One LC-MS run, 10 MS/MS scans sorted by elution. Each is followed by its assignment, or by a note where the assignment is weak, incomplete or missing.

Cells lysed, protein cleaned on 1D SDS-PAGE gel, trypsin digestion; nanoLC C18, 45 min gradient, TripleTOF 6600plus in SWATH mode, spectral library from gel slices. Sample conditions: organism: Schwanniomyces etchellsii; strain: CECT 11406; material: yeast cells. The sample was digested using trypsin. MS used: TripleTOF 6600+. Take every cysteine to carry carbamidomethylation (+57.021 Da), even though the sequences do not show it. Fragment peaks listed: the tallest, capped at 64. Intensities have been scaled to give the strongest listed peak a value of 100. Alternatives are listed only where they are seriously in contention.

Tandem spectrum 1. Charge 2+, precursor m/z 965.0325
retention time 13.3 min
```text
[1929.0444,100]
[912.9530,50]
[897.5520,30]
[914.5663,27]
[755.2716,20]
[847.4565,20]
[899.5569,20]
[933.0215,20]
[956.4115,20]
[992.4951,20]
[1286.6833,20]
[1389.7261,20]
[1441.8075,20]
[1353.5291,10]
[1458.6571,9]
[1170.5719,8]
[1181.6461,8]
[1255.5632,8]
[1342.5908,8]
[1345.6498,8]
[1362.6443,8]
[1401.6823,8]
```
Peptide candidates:
1) VKLLIQNQDEM[Oxidation]IKQGR (prob. 0.60)
Observed mass: 1928.050 Da
Peak assignments:
- y8, 992.4951
- y11, 1362.6443
- b10, 1181.6461

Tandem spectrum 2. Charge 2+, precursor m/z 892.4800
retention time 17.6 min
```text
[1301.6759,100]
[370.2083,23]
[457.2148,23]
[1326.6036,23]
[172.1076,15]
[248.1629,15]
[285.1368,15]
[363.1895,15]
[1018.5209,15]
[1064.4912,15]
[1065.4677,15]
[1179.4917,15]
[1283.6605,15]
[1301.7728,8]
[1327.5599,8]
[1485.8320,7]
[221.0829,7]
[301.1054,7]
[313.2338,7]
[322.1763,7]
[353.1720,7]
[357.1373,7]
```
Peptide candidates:
1) QAVAIPSVSSDESLRPK (prob. 0.60)
Observed mass: 1782.945 Da
Peak assignments:
- y9, 1018.5209
- y12, 1301.6759
- b4, 370.2083
- y12-H2O, 1283.6605
- a2, 172.1076

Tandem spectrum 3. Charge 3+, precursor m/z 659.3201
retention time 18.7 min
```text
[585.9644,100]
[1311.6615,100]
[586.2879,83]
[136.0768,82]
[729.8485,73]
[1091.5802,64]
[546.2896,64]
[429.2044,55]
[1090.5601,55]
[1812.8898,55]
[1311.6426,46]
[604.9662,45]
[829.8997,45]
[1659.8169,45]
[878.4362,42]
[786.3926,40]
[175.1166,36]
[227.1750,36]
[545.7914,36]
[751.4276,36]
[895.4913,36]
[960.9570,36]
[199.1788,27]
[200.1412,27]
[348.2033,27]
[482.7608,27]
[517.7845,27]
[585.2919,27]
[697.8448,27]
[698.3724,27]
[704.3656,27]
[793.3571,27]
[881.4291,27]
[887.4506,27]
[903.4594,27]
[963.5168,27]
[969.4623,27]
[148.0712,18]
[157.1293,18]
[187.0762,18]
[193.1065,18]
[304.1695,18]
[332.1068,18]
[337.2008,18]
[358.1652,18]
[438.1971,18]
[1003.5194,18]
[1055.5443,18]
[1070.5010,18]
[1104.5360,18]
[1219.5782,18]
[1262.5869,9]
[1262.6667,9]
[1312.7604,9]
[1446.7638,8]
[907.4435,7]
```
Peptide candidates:
1) YGPSLM[Oxidation]PGGHPDAWPHIK (prob. 0.90)
Modified residues: oxidation on M6; Formula: C91H130N24O24S; Share of listed intensity explained: 35%; Cleavages seen: 8 of 17; Observed mass: 1974.938 Da
Peak assignments:
- y6, 751.4276
- y8, 963.5168
- y12, 1311.6615
- y13++, 729.8485
- y14++, 786.3926
- y15++, 829.8997
- y16++, 878.4362
- y16+++, 585.9644
- y17, 1812.8898
- y17+++, 604.9662
- internal-PHI, 348.2033
- imm(Y), 136.0768

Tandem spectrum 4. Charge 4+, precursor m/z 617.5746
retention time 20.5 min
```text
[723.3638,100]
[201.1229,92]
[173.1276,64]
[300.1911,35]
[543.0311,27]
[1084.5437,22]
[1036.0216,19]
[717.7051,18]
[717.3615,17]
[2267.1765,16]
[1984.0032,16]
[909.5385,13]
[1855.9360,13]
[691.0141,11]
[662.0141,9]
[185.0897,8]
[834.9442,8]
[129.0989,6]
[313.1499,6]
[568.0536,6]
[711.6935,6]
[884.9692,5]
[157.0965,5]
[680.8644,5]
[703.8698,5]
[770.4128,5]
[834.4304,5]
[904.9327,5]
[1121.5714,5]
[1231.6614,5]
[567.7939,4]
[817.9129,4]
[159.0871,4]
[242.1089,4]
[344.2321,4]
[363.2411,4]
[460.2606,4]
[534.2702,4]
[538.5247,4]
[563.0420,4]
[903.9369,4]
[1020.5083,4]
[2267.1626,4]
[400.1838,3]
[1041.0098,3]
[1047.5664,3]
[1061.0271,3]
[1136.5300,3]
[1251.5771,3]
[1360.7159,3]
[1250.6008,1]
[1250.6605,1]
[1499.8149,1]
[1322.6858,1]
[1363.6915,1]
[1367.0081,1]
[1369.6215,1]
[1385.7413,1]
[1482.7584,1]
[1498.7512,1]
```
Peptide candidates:
1) SIVPSGASTGIHEALELRDGDKSK (prob. 0.90)
Modified residues: none; Formula: C104H175N31O38; Share of listed intensity explained: 68%; Cleavages seen: 9 of 23; Observed mass: 2466.269 Da
Peak assignments:
- y11, 1231.6614
- y12, 1360.7159
- y12++, 680.8644
- y15++, 834.4304
- y16++, 884.9692
- y17, 1855.9360
- y19, 1984.0032
- y19+++, 662.0141
- y20++, 1036.0216
- y20+++, 691.0141
- y21++, 1084.5437
- y21+++, 723.3638
- y22, 2267.1626
- b2, 201.1229
- b3, 300.1911
- y3-H2O, 344.2321
- a2, 173.1276
- internal-PS-CO, 157.0965
- internal-PS, 185.0897
- internal-PSGA, 313.1499
- internal-PSGAS, 400.1838

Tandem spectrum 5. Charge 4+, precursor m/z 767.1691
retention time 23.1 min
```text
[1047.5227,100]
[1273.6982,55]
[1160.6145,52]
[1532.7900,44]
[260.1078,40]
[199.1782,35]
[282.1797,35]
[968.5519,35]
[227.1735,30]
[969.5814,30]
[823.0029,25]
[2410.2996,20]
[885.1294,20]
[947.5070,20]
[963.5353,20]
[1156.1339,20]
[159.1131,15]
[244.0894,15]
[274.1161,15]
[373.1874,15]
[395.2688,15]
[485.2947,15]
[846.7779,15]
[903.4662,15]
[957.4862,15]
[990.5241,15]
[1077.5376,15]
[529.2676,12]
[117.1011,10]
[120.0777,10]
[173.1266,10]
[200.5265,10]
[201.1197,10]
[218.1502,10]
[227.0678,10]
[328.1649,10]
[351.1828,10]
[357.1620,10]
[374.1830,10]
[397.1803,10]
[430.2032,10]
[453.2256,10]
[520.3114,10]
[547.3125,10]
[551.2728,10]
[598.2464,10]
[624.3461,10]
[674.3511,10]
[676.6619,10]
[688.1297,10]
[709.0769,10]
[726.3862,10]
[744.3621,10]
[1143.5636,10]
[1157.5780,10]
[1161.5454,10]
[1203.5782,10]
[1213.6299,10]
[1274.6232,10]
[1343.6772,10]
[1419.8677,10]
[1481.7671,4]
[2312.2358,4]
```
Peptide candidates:
1) LLSVDQVDAAQSGHPGAPLGLAPAAHAVFKK (prob. 0.90)
Modified residues: none; Formula: C138H221N39O40; Share of listed intensity explained: 30%; Cleavages seen: 10 of 30; Observed mass: 3064.647 Da
Peak assignments:
- y9, 968.5519
- y10++, 520.3114
- y14, 1419.8677
- y20++, 963.5353
- y24++, 1156.1339
- y25, 2410.2996
- y26+++, 846.7779
- y27+++, 885.1294
- b2, 227.1735
- b20++, 957.4862
- b4-H2O, 395.2688
- b25-NH3++, 1160.6145
- a2, 199.1782
- internal-APL, 282.1797

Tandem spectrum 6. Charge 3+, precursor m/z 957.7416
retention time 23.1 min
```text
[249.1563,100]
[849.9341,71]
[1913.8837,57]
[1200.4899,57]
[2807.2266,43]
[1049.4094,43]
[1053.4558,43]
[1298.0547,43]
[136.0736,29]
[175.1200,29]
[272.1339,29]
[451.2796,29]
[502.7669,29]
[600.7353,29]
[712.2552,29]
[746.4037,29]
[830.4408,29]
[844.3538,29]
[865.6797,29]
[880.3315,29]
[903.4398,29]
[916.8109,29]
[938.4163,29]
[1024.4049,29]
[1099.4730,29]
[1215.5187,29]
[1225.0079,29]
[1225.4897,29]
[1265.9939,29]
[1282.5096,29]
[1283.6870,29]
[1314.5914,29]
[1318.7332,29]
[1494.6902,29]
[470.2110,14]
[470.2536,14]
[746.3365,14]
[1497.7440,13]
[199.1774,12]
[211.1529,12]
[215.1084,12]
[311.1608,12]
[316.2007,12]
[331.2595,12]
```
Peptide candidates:
1) YIFGGHVSEYM[Oxidation]EELM[Oxidation]DDDEEKFR (prob. 0.90)
Modified residues: oxidation on M11 and oxidation on M15; Formula: C125H179N29O45S2; Share of listed intensity explained: 32%; Cleavages seen: 6 of 22; Observed mass: 2870.203 Da
Peak assignments:
- y1, 175.1200
- y7, 938.4163
- y8, 1053.4558
- y9, 1200.4899
- y9++, 600.7353
- y16++, 1049.4094
- y21++, 1298.0547
- y20-H2O++, 1215.5187
- a2, 249.1563
- imm(Y), 136.0736

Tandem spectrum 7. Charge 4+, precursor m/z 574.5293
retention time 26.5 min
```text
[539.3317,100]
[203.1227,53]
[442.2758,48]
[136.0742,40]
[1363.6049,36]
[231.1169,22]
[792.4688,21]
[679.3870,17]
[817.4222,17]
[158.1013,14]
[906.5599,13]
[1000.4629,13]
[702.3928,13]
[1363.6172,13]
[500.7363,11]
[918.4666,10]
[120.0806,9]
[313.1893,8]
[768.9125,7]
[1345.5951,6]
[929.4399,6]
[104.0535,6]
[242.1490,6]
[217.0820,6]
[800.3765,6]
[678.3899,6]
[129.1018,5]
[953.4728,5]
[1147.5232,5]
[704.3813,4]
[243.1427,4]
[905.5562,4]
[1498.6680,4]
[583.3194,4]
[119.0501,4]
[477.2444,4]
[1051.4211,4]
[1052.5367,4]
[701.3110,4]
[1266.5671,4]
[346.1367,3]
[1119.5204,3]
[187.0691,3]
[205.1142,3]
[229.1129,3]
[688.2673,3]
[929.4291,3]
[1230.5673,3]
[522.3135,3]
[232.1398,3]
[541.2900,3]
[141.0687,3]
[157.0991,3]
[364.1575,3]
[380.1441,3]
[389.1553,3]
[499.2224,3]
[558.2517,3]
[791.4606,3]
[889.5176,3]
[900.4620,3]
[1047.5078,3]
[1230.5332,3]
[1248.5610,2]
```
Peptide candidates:
1) MVPSKPMCVEAFTDYPPLGR (prob. 0.90)
Modified residues: only the fixed ones; Formula: C102H159N25O29S3; Share of listed intensity explained: 55%; Cleavages seen: 8 of 19; Observed mass: 2294.088 Da
Peak assignments:
- y2, 232.1398
- y4, 442.2758
- y5, 539.3317
- y6, 702.3928
- y7, 817.4222
- y8, 918.4666
- b2, 231.1169
- b11, 1230.5673
- y8-H2O, 900.4620
- a2, 203.1227
- internal-TD, 217.0820
- internal-PSK, 313.1893
- internal-TDY, 380.1441
- internal-PSKPMC, 701.3110
- imm(M), 104.0535
- imm(F), 120.0806
- imm(Y), 136.0742

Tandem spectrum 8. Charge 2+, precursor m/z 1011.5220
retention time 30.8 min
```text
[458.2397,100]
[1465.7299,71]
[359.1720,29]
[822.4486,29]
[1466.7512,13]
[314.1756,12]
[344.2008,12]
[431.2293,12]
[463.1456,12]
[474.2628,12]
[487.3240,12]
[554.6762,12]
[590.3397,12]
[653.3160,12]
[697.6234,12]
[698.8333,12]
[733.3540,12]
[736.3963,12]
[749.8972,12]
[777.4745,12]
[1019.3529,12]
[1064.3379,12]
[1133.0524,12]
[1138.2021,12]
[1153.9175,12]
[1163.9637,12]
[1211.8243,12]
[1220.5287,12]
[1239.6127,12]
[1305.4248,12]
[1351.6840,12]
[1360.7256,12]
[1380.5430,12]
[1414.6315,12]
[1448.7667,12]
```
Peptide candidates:
1) NMIVVPEM[Oxidation]IGSVVGVYNGK (prob. 0.60)
Observed mass: 2021.029 Da
Peak assignments:
- y7, 736.3963
- y14, 1465.7299
- b3, 359.1720
- b4, 458.2397
- internal-MIV, 344.2008

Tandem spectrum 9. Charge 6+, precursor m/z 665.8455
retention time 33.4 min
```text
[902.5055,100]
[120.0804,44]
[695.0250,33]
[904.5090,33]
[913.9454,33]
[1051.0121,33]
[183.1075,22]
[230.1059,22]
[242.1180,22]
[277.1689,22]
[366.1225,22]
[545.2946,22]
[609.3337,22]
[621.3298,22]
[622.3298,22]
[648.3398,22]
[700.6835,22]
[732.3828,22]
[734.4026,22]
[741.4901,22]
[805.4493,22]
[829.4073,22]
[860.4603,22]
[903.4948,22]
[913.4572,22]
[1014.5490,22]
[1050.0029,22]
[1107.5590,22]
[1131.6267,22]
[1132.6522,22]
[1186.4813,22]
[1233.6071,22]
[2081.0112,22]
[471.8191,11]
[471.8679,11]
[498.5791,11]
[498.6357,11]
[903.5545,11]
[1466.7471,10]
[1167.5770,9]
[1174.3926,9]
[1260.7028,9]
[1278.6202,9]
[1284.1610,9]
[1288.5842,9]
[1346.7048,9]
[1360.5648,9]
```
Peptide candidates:
1) IFKDIDHNTTSHTFVSPTGLLSATQFTQPALTLMEK (prob. 0.60)
Observed mass: 3989.029 Da
Peak assignments:
- y5, 621.3298
- y6, 734.4026
- y7, 805.4493
- y8, 902.5055
- y10, 1131.6267
- b6, 732.3828
- b14++, 829.4073
- b19++, 1050.0029
- b10-H2O, 1167.5770
- b16-H2O++, 913.4572
- b16-NH3++, 913.9454
- b19-H2O, 2081.0112
- b23-NH3++, 1233.6071
- b24-NH3++, 1284.1610
- imm(F), 120.0804

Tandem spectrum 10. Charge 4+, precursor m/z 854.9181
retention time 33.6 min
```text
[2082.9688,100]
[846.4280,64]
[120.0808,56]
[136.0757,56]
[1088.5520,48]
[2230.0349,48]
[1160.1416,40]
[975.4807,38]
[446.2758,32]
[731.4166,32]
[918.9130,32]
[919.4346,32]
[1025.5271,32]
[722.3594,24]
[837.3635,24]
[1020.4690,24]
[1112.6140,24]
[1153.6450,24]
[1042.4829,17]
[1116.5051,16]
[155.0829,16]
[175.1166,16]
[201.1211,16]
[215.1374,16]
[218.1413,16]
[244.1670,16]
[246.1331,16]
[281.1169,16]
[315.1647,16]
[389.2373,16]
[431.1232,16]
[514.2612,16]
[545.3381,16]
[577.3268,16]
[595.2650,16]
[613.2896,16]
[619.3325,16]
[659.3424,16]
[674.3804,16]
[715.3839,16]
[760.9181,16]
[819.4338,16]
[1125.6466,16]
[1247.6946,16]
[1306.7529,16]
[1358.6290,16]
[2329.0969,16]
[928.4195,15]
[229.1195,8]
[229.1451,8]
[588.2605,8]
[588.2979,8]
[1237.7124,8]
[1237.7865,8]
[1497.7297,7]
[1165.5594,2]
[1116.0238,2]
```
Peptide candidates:
1) TVYVEHDIDGTHADTTVVEFVIEDGEVGLTR (prob. 0.90)
Modified residues: none; Formula: C149H230N38O54; Share of listed intensity explained: 52%; Cleavages seen: 12 of 30; Observed mass: 3415.643 Da
Peak assignments:
- y1, 175.1166
- y4, 446.2758
- y5, 545.3381
- y6, 674.3804
- y7, 731.4166
- y8, 846.4280
- y9, 975.4807
- y10, 1088.5520
- y19++, 1025.5271
- b2, 201.1211
- b19, 2082.9688
- b20, 2230.0349
- b21, 2329.0969
- y12-NH3++, 659.3424
- b17-H2O++, 918.9130
- internal-LT, 215.1374
- internal-VE, 229.1195
- imm(F), 120.0808
- imm(Y), 136.0757